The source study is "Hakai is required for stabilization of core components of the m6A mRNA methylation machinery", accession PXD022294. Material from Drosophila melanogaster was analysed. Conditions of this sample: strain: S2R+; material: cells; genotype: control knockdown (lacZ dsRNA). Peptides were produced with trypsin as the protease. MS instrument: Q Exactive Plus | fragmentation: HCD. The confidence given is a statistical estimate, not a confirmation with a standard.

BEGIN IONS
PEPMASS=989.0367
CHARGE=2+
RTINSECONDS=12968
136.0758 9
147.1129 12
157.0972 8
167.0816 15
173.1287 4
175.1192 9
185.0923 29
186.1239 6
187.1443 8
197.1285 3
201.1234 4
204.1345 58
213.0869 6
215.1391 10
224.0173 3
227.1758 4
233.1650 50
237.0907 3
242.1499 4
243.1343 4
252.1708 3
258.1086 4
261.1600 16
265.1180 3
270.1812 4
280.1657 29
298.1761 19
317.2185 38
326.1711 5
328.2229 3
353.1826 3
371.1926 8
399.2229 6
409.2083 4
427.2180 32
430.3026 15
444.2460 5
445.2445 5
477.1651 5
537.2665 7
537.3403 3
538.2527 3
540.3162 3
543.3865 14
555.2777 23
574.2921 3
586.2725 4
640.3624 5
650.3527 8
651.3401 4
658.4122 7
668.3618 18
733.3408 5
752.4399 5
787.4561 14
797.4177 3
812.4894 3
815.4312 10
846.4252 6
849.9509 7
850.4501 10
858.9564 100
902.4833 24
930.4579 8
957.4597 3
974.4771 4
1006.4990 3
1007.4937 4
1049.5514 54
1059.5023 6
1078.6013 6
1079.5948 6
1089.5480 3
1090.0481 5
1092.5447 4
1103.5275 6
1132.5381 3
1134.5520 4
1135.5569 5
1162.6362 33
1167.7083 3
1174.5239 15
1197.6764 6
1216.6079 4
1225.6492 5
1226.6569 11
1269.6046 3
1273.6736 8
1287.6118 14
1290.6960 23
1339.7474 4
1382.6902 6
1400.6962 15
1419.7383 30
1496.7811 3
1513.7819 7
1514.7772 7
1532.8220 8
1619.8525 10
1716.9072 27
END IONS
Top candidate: FIPSIEQLFDEDLLIGK
How sure: very high
Could also be: none close
Modifications: none; Theoretical neutral mass: 1976.0506 Da; Intensity explained: 72%; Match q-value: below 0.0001; Source protein: Transcription-associated protein 1 (Nipped-A, Q8I8U7); Position in protein: 341-357; Organism: Drosophila melanogaster; Precursor neutral mass: 1976.059 Da
Explained peaks: 147.1129 y1, 157.0972 internal PS-CO, 167.0816 internal PS-H2O, 173.1287 internal SI-CO, 185.0923 internal PS, 186.1239 y2-H2O, 201.1234 internal SI, 204.1345 y2, 215.1391 internal IE-CO, 227.1758 internal LL, 233.1650 a2, 242.1499 internal QL, 243.1343 internal IE, 258.1086 internal EQ, 261.1600 b2, 280.1657 internal IPS-H2O, 298.1761 internal IPS, 317.2185 y3, 353.1826 internal IEQ-H2O, 371.1926 internal IEQ, 427.2180 internal PSIE, 430.3026 y4, 445.2445 b4, 540.3162 b5-H2O, 543.3865 y5, 555.2777 internal PSIEQ, 658.4122 y6, 668.3618 internal PSIEQL, 787.4561 y7, 797.4177 b7-H2O, 815.4312 b7, 849.9509 y15-H2O^2, 850.4501 y15-NH3^2, 858.9564 y15^2, 902.4833 y8, 1049.5514 y9, 1162.6362 y10, 1273.6736 y11-NH3, 1290.6960 y11, 1419.7383 y12, 1532.8220 y13, 1619.8525 y14, 1716.9072 y15